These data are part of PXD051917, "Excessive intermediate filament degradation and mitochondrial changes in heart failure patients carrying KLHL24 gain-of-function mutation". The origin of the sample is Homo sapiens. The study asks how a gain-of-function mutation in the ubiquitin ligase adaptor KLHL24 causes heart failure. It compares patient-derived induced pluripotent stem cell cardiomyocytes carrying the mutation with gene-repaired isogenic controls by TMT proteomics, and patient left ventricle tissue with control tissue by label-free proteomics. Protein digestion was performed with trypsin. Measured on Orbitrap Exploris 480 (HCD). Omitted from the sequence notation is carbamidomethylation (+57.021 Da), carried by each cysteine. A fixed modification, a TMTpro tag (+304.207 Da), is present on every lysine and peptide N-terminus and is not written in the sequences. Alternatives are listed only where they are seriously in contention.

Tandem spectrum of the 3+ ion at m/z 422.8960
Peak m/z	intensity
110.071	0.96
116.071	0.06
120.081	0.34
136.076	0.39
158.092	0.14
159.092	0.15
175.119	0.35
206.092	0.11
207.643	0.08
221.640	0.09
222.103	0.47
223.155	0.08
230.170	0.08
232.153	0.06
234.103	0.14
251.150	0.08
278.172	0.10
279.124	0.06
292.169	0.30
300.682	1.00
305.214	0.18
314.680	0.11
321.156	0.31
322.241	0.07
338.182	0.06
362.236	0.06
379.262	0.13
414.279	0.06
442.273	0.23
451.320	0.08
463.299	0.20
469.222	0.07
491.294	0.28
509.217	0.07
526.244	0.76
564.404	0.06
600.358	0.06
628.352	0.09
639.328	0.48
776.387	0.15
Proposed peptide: WHLGMYR, probability 0.99
PTMs: only the fixed ones | Chemical formula: C53[13C]7H88N14[15N]2O12S | Calculated mass: 1265.6664 Da | Precursor mass error: -0.2 ppm | Explained intensity: 58% | Bonds covered: 6 of 6 | Neutral mass: 1265.666 Da | Order not shown by the fragments: none
Explained peaks: y1 (175.119), y2 (338.182), y3 (469.222), y4 (526.244), y5 (639.328), y6 (776.387), b1 (491.294), b2 (628.352), b2^2 (314.680), y1-NH3 (158.092), y2-NH3 (321.156), y4-NH3 (509.217), a1 (463.299), a2 (600.358), internal HL-CO (223.155), internal HL (251.150), H immonium (110.071), Y immonium (136.076), W immonium (159.092), intact tag (305.214)